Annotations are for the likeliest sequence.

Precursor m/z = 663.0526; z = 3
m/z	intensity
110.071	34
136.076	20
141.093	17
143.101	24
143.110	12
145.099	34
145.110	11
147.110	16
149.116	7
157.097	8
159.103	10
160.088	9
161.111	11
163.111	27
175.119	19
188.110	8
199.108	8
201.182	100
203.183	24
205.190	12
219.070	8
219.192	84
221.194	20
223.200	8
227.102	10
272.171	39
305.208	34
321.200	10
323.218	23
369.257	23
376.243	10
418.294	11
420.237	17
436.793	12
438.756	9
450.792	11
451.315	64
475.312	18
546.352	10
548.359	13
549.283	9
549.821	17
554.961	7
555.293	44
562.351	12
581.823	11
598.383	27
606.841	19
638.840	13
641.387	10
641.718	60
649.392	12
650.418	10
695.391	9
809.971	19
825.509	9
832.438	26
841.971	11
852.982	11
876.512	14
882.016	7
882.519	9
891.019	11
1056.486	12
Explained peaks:
  136.076 Y immonium
  305.208 cleaved tag
  369.257 b1++
  450.792 b2++
  451.315 y1
  581.823 b4++
  598.383 y2
  638.840 b5++
  641.718 precursor-CH4SO+++
  695.391 b6++
  825.509 y4
Candidate peptides:
1) [iTRAQ8plex]-K[iTRAQ8plex]YM[Oxidation]DNIFK[iTRAQ8plex]: almost certain
Elemental formula: C70[13C]21H147N20[15N]3O23S | Monoisotopic mass: 1986.1376 Da | Bond coverage: 6 of 7 | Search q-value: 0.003 | Observed mass: 1986.136 Da

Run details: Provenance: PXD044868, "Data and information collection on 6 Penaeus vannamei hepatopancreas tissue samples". The origin of the sample is Penaeus vannamei. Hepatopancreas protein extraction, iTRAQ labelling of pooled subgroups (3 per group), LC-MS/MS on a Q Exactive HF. Experimental condition: material: hepatopancreas; treatment: white spot syndrome virus infection; time: 12 h post infection. Peptides were generated by digestion with trypsin. Recorded on Q Exactive HF.